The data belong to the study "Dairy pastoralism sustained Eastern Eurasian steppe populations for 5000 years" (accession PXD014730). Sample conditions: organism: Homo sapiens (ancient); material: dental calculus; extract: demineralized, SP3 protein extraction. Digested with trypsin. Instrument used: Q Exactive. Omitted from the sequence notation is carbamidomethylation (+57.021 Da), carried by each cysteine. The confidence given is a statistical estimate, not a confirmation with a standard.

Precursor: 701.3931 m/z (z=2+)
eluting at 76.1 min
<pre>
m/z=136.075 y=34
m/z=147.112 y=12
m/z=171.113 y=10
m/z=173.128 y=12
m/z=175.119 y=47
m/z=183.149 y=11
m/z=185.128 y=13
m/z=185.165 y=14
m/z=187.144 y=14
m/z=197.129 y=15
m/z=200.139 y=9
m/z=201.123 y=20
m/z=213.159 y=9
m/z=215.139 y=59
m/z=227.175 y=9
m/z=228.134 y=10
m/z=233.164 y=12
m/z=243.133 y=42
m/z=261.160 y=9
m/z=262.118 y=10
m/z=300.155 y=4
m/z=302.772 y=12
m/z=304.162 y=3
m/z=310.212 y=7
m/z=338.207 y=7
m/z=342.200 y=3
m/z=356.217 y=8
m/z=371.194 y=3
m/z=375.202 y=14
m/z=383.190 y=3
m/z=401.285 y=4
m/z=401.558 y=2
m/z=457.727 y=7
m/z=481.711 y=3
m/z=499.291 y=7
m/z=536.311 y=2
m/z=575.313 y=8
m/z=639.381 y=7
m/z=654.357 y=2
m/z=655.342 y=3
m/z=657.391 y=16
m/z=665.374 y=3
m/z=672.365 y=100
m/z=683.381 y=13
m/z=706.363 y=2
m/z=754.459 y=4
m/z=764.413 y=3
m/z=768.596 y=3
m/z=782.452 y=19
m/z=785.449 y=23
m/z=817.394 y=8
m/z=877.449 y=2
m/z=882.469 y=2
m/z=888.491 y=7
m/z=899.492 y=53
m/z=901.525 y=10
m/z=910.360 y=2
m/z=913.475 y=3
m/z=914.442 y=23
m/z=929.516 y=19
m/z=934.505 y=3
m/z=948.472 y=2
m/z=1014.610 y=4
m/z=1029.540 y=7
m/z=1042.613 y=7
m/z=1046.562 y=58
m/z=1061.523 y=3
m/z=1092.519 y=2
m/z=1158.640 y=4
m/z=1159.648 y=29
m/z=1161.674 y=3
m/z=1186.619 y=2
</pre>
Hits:
1. EIIFNLPATVER (98%)
PTMs: none
Molecular formula: C64H104N16O19
Calculated mass: 1400.7664 Da
Precursor mass error: +3.8 ppm
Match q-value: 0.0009
Residues the ladder does not order: E1-I2, A8-V10
Assignments: 175.119 = y1, 304.162 = y2, 575.313 = y5, 672.365 = y6, 785.449 = y7, 899.492 = y8, 1046.562 = y9, 1159.648 = y10, 243.133 = b2, 356.217 = b3, 654.357 = y6-H2O, 655.342 = y6-NH3, 882.469 = y8-NH3, 1029.540 = y9-NH3, 338.207 = b3-H2O, 215.139 = a2, 173.128 = internal TV-CO, 200.139 = internal NL-CO, 201.123 = internal TV, 227.175 = internal II, 228.134 = internal NL, 233.164 = internal IF-CO, 261.160 = internal IF, 262.118 = internal FN, 375.202 = internal IFN